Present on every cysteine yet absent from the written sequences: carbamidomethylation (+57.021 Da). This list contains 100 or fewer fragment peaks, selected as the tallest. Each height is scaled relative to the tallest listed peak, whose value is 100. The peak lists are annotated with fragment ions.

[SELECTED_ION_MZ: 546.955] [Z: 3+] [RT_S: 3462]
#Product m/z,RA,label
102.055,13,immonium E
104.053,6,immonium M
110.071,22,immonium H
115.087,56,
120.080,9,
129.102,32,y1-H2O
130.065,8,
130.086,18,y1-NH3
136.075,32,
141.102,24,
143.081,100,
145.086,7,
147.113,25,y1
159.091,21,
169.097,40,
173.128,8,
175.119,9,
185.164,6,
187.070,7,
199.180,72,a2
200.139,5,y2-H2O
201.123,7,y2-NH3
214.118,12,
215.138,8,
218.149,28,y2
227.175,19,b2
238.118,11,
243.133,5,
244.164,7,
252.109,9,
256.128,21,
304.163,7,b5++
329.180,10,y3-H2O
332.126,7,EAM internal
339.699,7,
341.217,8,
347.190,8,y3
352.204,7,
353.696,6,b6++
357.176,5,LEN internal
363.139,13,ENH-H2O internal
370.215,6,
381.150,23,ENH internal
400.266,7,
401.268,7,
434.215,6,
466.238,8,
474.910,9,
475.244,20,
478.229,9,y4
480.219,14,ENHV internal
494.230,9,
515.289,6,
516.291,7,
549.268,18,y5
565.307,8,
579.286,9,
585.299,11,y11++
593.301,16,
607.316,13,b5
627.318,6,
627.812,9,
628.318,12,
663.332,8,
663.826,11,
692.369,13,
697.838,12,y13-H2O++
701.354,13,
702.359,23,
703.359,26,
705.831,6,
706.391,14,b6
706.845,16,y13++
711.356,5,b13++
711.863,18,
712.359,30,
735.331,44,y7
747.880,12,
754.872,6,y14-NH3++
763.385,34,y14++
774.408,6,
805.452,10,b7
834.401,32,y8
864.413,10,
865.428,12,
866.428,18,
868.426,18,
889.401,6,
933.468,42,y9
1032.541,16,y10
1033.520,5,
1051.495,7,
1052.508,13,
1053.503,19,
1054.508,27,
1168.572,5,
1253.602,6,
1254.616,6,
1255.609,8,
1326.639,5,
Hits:
1. ILENHVVVGEAMEAK (confident, 99%)
Modified residues: none | Chemical formula: C71H119N19O23S | Calculated monoisotopic mass: 1637.8447 Da | Bond coverage: 12 of 14 | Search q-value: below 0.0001

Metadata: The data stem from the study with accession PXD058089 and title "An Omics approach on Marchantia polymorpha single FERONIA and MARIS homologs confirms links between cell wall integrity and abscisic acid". Sample source (organism): Marchantia polymorpha. Conditions of this sample: run type: fraction series; material: thallus with rhizoids; pooled conditions: Tak-1, Tak-2, Mpfer-1, Mpmri-1; extract: strong cation exchange fractionation; fraction: SCX fraction 8. Digested with trypsin. The peptide ions were fragmented by HCD; the mass spectrometer was Q Exactive Plus.